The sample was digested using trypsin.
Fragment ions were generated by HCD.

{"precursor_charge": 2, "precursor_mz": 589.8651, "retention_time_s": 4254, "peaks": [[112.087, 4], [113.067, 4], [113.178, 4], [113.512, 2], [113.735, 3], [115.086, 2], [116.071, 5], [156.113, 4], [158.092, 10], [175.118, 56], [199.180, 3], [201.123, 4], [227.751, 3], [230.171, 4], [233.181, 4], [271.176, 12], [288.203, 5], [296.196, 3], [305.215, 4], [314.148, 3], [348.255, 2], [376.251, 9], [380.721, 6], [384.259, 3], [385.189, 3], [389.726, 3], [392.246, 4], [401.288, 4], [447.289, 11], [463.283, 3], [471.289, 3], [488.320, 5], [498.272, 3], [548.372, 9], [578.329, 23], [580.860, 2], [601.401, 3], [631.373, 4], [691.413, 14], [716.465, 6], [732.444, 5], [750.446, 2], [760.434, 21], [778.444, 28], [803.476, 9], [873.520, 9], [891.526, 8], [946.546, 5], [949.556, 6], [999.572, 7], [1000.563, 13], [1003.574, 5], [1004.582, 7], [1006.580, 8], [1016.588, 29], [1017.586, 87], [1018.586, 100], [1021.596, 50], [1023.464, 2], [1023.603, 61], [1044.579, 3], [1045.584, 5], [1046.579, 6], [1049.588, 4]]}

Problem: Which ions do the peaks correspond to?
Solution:
m/z 175.118: y1
m/z 288.203: y2
m/z 401.288: y3
m/z 488.320: y4
m/z 601.401: y5
m/z 732.444: y6
m/z 803.476: y7
m/z 376.251: b1
m/z 447.289: b2
m/z 578.329: b3
m/z 691.413: b4
m/z 778.444: b5
m/z 891.526: b6
m/z 158.092: y1-NH3
m/z 271.176: y2-NH3
m/z 384.259: y3-NH3
m/z 471.289: y4-NH3
m/z 760.434: b5-H2O
m/z 873.520: b6-H2O
m/z 348.255: a1
m/z 750.446: a5
m/z 580.860: p-H2O++
m/z 112.087: immonium R-NH3
m/z 305.215: tag ion

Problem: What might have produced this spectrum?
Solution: (tmtpro)-AAMLSLLR
Est. probability: 99%

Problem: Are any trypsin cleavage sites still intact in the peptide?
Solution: None were missed.

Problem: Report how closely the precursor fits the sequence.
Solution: A theoretical m/z of 589.8662 puts the error at -1.8 ppm.

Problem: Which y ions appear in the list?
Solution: y1, y2, y3, y4, y5, y6 and y7.

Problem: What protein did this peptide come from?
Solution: Inhibitor of nuclear factor kappa-B kinase subunit alpha (CHUK, O15111), residues 450 to 457.